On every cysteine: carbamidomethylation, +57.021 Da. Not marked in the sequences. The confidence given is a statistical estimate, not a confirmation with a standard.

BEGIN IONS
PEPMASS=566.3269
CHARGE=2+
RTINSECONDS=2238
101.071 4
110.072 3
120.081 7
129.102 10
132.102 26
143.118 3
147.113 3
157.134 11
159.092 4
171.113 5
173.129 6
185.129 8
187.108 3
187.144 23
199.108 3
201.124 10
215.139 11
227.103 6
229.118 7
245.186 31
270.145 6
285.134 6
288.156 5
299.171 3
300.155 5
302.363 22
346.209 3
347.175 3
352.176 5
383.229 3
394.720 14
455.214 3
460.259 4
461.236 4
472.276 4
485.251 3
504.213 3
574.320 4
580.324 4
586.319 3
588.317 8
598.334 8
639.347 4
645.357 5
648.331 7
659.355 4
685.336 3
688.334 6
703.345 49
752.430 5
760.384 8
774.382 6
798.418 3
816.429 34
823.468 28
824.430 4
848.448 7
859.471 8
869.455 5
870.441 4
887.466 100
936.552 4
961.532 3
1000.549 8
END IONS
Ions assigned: 132.10 [y1], 245.19 [y2], 347.18 [b3], 460.26 [b4], 588.32 [b5], 703.35 [b6], 352.18 [b6(2+)], 816.43 [b7], 887.47 [b8], 1000.55 [b9], 639.35 [b6-64], 685.34 [b6-18], 752.43 [b7-64], 798.42 [b7-18], 823.47 [b8-64], 869.46 [b8-18], 870.44 [b8-17], 936.55 [b9-64], 859.47 [a8], 157.13 [internal IA-28], 185.13 [internal IA], 201.12 [internal DI-28], 229.12 [internal DI], 300.16 [internal DIA], 504.21 [internal M[Oxidation]LQD], 101.07 [Q immonium]
Assignment: KAM[Oxidation]LQDIAIL
Reliability: confident
Other contenders: none close
PTMs: oxidation on M3
Formula: C50H90N12O15S
Calculated mass: 1130.6369 Da
Explained intensity: 62%
Bonds covered: 7 of 9
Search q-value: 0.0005
Order not shown by the fragments: K1-M3

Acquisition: Sample from Legionella pneumophila. enzyme=trypsin. Mass spectrometer Q Exactive, fragmentation HCD.